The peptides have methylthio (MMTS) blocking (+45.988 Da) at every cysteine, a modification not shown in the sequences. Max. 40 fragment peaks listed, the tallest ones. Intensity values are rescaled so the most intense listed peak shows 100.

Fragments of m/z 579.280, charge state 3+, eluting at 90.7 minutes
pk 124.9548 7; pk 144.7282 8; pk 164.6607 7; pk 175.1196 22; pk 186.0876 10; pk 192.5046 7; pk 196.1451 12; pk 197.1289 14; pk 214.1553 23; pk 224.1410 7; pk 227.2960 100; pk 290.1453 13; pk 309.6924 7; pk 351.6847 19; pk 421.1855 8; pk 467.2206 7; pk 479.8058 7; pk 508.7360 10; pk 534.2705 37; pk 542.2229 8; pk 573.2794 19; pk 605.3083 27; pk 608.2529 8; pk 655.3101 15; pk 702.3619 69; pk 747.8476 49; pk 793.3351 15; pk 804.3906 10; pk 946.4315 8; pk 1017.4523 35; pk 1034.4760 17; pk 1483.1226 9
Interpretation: QLGQLLDEDPALMDR with a sodium ion in place of a proton (+21.982 Da); the site is not settled
How sure: good
Not ruled out: none in contention
Measured neutral mass: 1734.818 Da
Fragment annotation: 175.1196 = y1; 290.1453 = y2; 421.1855 = y3; 534.2705 = y4; 605.3083 = y5; 702.3619 = y6; 351.6847 = y6^2; 946.4315 = y8; 542.2229 = y9^2; 655.3101 = y11^2; 747.8476 = y13^2; 804.3906 = y14^2; 1034.4760 = b9; 224.1410 = b2-H2O; 1017.4523 = b9-NH3; 214.1553 = a2; 573.2794 = p-H2O^3; 186.0876 = int. GQ

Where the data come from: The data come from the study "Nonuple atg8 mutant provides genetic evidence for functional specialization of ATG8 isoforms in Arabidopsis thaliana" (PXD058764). The specimen is from Arabidopsis thaliana. Sample details: strain: Col-0; material: seedlings, 7-day-old; extract: streptavidin pull-down of biotinylated proteins, on-bead trypsin digest. enzyme=trypsin. MS/MS on Orbitrap Exploris 480, fragmentation by HCD.